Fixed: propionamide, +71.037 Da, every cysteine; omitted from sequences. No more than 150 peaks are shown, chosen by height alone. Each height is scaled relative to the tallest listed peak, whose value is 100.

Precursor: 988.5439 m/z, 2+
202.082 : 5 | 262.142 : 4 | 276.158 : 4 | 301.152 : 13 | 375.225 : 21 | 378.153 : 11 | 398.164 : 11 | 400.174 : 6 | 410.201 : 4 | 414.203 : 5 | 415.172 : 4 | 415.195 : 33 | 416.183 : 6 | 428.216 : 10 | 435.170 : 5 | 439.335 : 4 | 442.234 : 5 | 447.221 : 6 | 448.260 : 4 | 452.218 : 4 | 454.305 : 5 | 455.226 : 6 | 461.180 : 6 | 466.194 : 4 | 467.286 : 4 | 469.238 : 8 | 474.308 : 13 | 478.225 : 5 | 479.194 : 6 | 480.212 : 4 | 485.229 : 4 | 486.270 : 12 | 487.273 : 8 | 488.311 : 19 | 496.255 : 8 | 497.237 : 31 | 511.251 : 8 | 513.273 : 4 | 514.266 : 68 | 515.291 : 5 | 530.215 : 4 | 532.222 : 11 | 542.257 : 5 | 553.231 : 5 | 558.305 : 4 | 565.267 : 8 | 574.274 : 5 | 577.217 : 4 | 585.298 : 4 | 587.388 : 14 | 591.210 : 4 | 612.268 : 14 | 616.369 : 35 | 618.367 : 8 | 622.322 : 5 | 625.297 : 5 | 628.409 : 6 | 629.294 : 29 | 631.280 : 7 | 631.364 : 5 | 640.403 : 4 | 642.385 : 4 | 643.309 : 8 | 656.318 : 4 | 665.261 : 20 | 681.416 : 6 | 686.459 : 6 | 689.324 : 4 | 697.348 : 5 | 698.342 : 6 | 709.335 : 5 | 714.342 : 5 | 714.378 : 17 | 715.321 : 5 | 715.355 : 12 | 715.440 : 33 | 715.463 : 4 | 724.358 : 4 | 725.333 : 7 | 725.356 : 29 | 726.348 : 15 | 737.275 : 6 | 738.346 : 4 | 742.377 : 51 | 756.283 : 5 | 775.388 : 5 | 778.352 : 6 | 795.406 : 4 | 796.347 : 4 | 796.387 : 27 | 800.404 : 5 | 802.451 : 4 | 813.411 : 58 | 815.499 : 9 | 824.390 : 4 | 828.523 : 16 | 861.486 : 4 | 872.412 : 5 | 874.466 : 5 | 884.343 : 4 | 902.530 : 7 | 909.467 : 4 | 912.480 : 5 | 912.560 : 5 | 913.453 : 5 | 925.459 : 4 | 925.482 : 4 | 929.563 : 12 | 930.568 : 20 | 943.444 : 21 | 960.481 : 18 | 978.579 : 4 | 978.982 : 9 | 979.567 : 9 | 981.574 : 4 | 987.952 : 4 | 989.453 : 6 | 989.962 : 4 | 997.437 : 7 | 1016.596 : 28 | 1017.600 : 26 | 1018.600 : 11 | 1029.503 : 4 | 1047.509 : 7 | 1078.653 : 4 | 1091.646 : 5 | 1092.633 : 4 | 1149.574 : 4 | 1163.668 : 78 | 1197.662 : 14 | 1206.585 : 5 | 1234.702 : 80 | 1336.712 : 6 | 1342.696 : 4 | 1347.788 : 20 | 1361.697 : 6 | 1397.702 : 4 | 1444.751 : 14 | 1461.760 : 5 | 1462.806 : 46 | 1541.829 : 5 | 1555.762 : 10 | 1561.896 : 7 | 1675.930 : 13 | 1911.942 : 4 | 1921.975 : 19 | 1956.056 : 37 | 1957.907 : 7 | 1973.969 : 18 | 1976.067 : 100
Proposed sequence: SNVNVDLAFSTLVQLIDK
Match confidence: firm, 99%
Could also be: none
Bonds covered: 15 of 17
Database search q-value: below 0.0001
Organism: Homo sapiens
Order not fixed by the main ion series: S1-N2, D17-K18
Explained peaks: 1976.067 [prec]; 1234.702 [y11]; 1163.668 [y10]; 514.266 [b5]; 813.411 [b8]; 742.377 [b7]; 1462.806 [y13]; 616.369 [y5]; 715.440 [y6]; 415.195 [b4]; 497.237 [b5-NH3]; 629.294 [b6]; 725.356 [b7-NH3]; 1016.596 [y9]; 796.387 [b8-NH3]; 1017.600 [y9 13C]; 943.444 [b9-NH3]; 375.225 [y3]; 1347.788 [y12]; 488.311 [y4]; 960.481 [b9]; 714.378 [a7]; 828.523 [y7]; 612.268 [b6-NH3]; 301.152 [b3]; 1675.930 [y15]; 929.563 [y8]; 486.270 [a5]; 398.164 [b4-NH3]; 1018.600 [y9 13C2]; 428.216 [internal VNVD]; 496.255 [b5-H2O]; 1561.896 [y14]; 1047.509 [b10]; 202.082 [b2]; 912.560 [y8-NH3]; 454.305 [internal LVQL]; 795.406 [b8-H2O]; 724.358 [b7-H2O]; 262.142 [y2]; 1342.696 [b13-H2O]; 1029.503 [b10-H2O]

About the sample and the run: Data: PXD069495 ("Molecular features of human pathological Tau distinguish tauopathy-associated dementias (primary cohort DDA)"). Sample from Homo sapiens. The sample: material: cerebral cortex; clinical group: chronic traumatic encephalopathy; extract: sarkosyl-insoluble fraction. enzyme=trypsin. Instrument = timsTOF Pro.